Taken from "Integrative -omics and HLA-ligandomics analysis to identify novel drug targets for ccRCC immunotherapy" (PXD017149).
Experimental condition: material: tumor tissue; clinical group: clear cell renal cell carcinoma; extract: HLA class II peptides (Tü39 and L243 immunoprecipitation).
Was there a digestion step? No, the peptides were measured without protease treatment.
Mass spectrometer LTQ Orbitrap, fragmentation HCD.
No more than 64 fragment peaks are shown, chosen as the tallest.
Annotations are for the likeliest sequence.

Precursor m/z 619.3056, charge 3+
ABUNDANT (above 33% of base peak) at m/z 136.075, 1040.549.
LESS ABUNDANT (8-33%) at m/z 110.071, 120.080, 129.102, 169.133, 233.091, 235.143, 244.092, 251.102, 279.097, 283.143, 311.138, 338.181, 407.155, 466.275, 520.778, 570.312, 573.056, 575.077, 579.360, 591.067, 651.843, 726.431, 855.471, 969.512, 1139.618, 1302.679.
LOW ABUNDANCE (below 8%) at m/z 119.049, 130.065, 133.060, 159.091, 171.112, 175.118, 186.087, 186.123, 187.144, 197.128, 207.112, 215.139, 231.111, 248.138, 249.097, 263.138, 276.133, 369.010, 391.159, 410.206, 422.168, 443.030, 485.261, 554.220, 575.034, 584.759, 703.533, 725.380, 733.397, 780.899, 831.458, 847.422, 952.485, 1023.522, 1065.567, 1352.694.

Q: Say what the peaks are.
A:
imm. Y	136.08
y8	1040.55
imm. F	120.08
y7	969.51
y9	1139.62
y8 2+	520.78
y5	726.43
internal DQ	244.09
internal FY-CO	283.14
internal YV-CO	235.14
a2	251.10
b2	279.10
y9 2+	570.31
internal FY	311.14
y10 2+	651.84
y4	579.36
y2	338.18
y6	855.47
y10	1302.68
y3	466.28
b3	407.16
internal DQF	391.16
y8-NH3	1023.52
y1	175.12
internal YV	263.14
y7 2+	485.26
y11 2+	725.38
y12-NH3 2+	780.90
internal QF-CO	248.14
y7-NH3	952.49
b4	554.22
internal VA	171.11
internal AN	186.09
internal QF	276.13
internal FYV	410.21

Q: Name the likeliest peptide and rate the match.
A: YDQFYVANEFLKYR
Posterior probability: 0.99

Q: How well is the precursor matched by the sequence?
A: The m/z calculates to 619.3053, so the error is +0.5 ppm.